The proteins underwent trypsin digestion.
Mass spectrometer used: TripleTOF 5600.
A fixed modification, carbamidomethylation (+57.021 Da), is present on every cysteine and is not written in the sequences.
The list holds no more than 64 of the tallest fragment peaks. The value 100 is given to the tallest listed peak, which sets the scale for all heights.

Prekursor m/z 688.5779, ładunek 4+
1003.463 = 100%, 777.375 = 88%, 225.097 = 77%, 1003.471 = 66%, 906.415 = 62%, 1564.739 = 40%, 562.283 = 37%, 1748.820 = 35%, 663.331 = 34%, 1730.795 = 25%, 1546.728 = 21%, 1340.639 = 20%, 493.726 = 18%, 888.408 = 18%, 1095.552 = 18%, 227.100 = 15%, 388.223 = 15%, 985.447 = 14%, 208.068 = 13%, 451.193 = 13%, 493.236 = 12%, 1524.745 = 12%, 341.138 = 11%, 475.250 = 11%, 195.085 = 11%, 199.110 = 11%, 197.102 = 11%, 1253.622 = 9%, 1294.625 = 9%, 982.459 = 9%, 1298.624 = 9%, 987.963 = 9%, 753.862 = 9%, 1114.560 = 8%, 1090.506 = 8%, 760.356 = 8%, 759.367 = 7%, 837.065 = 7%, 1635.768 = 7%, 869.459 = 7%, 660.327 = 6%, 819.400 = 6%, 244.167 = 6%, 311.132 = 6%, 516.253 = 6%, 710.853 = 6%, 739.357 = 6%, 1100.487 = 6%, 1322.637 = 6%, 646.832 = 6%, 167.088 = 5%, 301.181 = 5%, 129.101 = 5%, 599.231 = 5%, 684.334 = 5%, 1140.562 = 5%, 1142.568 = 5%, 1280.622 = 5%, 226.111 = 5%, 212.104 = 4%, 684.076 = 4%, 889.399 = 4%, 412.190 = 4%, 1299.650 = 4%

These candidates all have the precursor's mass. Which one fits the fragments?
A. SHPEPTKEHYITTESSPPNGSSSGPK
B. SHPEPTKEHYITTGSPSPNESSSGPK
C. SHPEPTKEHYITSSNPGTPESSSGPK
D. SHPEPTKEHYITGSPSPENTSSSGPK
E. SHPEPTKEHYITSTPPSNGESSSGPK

Option D: SHPEPTKEHYITGSPSPENTSSSGPK. Match counts for b and y ions: 12 for A, 12 for B, 13 for C, 19 for D and 12 for E.

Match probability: 0.99
Peak annotations:
| m/z | ion |
|---|---|
| 244.17 | y(2) |
| 301.18 | y(3) |
| 388.22 | y(4) |
| 475.25 | y(5) |
| 562.28 | y(6) |
| 663.33 | y(7) |
| 1003.47 | y(10) |
| 1090.51 | y(11) |
| 225.10 | b(2) |
| 451.19 | b(4) |
| 777.38 | b(7) |
| 906.42 | b(8) |
| 660.33 | b(11)²⁺ |
| 710.85 | b(12)²⁺ |
| 739.36 | b(13)²⁺ |
| 493.24 | b(13)³⁺ |
| 1564.74 | b(14) |
| 1748.82 | b(16) |
| 987.96 | b(18)²⁺ |
| 129.10 | y(1)-H2O |
| 985.45 | y(10)-H2O |
| 493.73 | y(10)-NH3²⁺ |
| 759.37 | b(7)-H2O |
| 760.36 | b(7)-NH3 |
| 888.41 | b(8)-H2O |
| 889.40 | b(8)-NH3 |
| 1546.73 | b(14)-H2O |
| 1730.80 | b(16)-H2O |
| 197.10 | a(2) |
| 684.08 | prec-H2O⁴⁺ |
| 227.10 | internal-PE |